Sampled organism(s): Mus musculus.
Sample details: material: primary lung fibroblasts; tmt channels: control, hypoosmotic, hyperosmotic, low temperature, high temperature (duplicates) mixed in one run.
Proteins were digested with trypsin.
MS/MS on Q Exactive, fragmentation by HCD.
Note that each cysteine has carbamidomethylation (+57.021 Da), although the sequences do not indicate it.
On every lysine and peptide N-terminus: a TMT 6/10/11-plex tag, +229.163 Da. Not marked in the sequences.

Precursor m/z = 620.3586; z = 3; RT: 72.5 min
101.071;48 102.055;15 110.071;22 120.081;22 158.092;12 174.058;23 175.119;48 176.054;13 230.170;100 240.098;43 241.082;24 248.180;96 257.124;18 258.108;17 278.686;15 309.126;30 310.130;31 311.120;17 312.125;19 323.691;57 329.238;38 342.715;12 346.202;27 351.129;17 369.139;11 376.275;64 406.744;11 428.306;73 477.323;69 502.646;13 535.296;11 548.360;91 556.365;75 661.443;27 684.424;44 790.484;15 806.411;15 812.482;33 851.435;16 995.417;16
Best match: VVQQQQEEIATK (secure, 99%)
Mods: only the fixed ones | Formula: C75[13C]8H141N19[15N]2O26 | Theoretical neutral mass: 1858.0566 Da | Precursor mass error: -1.4 ppm | Taxon: Mus musculus | Neutral mass: 1858.054 Da
Marked peaks:
cleaved tag 230.170
y3+ 548.360
b3+ 556.365
b2+ 428.306
y2+ 477.323
y1+ 376.275
immonium Q 101.071
b4+ 684.424
b1+ 329.238
b5+ 812.482
y4+ 661.443
immonium E 102.055
y5+ 790.484